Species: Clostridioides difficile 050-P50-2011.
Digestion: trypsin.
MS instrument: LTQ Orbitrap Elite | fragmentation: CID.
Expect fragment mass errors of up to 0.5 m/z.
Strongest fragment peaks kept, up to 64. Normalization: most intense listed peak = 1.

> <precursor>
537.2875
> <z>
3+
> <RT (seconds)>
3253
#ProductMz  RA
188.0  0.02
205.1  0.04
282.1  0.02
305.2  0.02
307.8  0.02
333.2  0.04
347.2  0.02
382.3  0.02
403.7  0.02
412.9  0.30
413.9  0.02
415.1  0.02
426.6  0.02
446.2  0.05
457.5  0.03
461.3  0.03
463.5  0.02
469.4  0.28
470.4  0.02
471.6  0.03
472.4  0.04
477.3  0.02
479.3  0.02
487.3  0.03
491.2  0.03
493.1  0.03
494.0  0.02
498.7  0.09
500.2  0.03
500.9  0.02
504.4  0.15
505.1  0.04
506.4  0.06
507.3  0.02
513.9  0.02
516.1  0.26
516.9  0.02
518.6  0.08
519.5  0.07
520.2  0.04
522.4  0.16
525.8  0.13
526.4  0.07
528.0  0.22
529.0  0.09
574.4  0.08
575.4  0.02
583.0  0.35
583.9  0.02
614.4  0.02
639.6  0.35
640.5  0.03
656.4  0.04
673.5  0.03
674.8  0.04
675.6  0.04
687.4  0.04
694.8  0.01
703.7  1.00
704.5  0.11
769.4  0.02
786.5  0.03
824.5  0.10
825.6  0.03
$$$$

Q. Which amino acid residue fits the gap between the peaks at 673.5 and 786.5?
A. The gap amounts to 113.0; the matching residue is leucine or isoleucine (L/I) at residue mass 113.1.

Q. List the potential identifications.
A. GM[Oxidation]GALNILPIHSQSR, confident

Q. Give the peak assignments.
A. {"y4": 477.3, "y7": 824.5, "y7++": 412.9, "y9++": 525.8, "y10++": 583.0, "y11++": 639.6, "y13++": 703.7, "b2": 205.1, "b4": 333.2, "b5": 446.2, "b7": 673.5, "b8": 786.5, "b10++": 498.7, "y8++ or y13+++": 469.4, "y7 13C": 825.6}